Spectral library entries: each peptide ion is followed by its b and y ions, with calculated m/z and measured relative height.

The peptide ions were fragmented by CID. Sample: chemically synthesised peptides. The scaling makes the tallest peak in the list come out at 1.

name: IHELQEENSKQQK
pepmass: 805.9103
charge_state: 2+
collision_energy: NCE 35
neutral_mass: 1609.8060
x: [251.15,275.17,380.19,403.23,493.28,531.32,559.78,604.80,618.36,621.34,668.83,680.84,732.40,732.86,749.37,750.38,861.44,879.42,990.49,993.46,1080.50,1118.54,1208.59,1231.63,1336.65,1360.67,1464.71]
y: [0.60,0.09,1.00,0.09,0.68,0.29,0.09,0.06,0.39,0.42,0.17,0.81,0.77,0.90,0.97,0.79,0.55,0.68,0.59,0.23,0.32,0.83,0.58,0.79,0.31,0.82,0.08]
ion: ["b2+","y2+","b3+","y3+","b4+","y4+","y9++","b10++","y5+","b5+","b11++","y11++","y6+","b12++","y12++","b6+","y7+","b7+","y8+","b8+","b9+","y9+","b10+","y10+","b11+","y11+","b12+"]

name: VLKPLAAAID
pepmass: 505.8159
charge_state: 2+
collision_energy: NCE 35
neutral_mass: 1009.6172
x: [213.16,247.13,276.20,318.17,341.25,347.24,382.76,389.20,399.74,438.31,439.30,456.28,460.24,551.39,573.32,622.43,670.38,693.47,764.50,798.47,877.59,911.56]
y: [0.06,0.17,0.01,0.14,0.22,0.05,0.41,0.06,0.03,0.31,1.00,0.08,0.17,0.05,0.04,0.15,0.19,0.20,0.67,0.18,0.05,0.02]
ion: ["b2+","y2+","b5++","y3+","b3+","b7++","b8++","y4+","y8++","b4+","b9++","y9++","y5+","b5+","y6+","b6+","y7+","b7+","b8+","y8+","b9+","y9+"]

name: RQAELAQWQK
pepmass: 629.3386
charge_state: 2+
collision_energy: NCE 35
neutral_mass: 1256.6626
x: [275.17,285.17,335.19,356.20,399.22,461.25,485.25,492.26,556.29,589.31,598.33,660.35,669.37,773.43,797.43,902.47,973.51,983.51,1101.57,1111.56]
y: [0.06,0.02,0.02,0.03,0.03,0.23,0.21,0.09,0.05,0.07,0.25,0.09,0.36,0.11,1.00,0.02,0.02,0.47,0.05,0.35]
ion: ["y2+","b2+","b6++","b3+","b7++","y3+","b4+","b8++","b9++","y4+","b5+","y5+","b6+","y6+","b7+","y7+","y8+","b8+","y9+","b9+"]

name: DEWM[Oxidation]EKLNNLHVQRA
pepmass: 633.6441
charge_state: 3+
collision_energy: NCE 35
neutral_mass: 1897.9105
x: [245.08,246.16,305.67,362.22,374.21,419.24,431.16,473.28,474.71,476.26,531.73,532.80,578.19,588.75,596.85,610.34,645.30,661.37,707.23,713.82,723.43,734.89,763.36,827.93,835.33,837.47,892.45,905.44,948.41,951.51,1062.46,1064.60,1176.50,1289.58]
y: [0.08,0.05,0.15,0.05,0.23,0.08,0.10,0.56,0.10,0.08,0.36,0.18,0.10,0.41,0.23,1.00,0.05,0.33,0.08,0.15,0.10,0.46,0.18,0.26,0.08,0.08,0.05,0.05,0.05,0.05,0.03,0.03,0.05,0.05]
ion: ["b2+","y2+","y5++","y6++","y3+","y7++","b3+","y4+","b7++","y8++","b8++","y9++","b4+","b9++","y10++","y5+","b10++","y11++","b5+","b11++","y6+","y12++","b12++","y13++","b6+","y7+","y14++","b14++","b7+","y8+","b8+","y9+","b9+","b10+"]

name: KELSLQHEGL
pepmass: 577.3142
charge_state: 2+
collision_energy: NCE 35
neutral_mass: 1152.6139
x: [258.14,318.17,371.23,418.73,455.22,458.26,483.26,511.77,513.27,571.34,583.28,696.37,699.40,783.40,836.46,896.48,965.51,1025.53]
y: [0.05,0.05,0.10,0.14,0.36,0.05,1.00,0.45,0.03,0.08,0.02,0.10,0.21,0.28,0.41,0.40,0.03,0.42]
ion: ["b2+","y3+","b3+","b7++","y4+","b4+","b8++","b9++","y9++","b5+","y5+","y6+","b6+","y7+","b7+","y8+","b8+","y9+"]

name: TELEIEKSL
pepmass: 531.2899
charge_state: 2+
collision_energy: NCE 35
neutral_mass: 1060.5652
x: [219.13,231.10,344.18,347.23,416.24,422.23,465.74,473.22,476.27,480.77,586.31,589.36,715.35,718.40,831.48,843.45,930.48]
y: [0.16,0.53,0.20,0.20,0.14,0.02,0.24,0.27,0.32,0.02,0.16,0.36,0.19,0.39,1.00,0.27,0.26]
ion: ["y2+","b2+","b3+","y3+","y7++","b7++","b8++","b4+","y4+","y8++","b5+","y5+","b6+","y6+","y7+","b7+","b8+"]